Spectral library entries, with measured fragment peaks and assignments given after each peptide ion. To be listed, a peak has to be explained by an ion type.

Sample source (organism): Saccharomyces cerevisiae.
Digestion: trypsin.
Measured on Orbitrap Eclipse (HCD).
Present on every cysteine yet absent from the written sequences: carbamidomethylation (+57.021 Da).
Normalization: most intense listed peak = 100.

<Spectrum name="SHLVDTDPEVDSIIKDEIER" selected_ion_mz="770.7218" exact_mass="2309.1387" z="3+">
<mz_values>175.1184 225.0977 227.1020 338.1823 437.2517 441.2000 551.8093 658.8592 661.3176 764.7221 768.3551 789.4120 879.9468 902.4963 937.4618 986.9939 994.4548 1015.5786 1043.5358 1044.0358 1102.6157 1217.6398 1277.5770 1316.7030 1542.8187</mz_values>
<intensity_values>15 100 12 67 15 9 7 8 18 7 27 26 14 36 28 45 17 9 37 55 17 29 8 9 14</intensity_values>
<ann>"y1+" "b2+" "int PE" "b3+" "b4+" "int DPEV" "y9++" "y11++" "y5+" "precursor-H2O+++" "b7+" "y6+" "y15++" "y7+" "y16++" "y17++" "b9+" "y8+" "y18++" "y18++ iso1" "y9+" "y10+" "b12-H2O+" "y11+" "y13+"</ann>
</Spectrum>
Estimated confidence: 0.99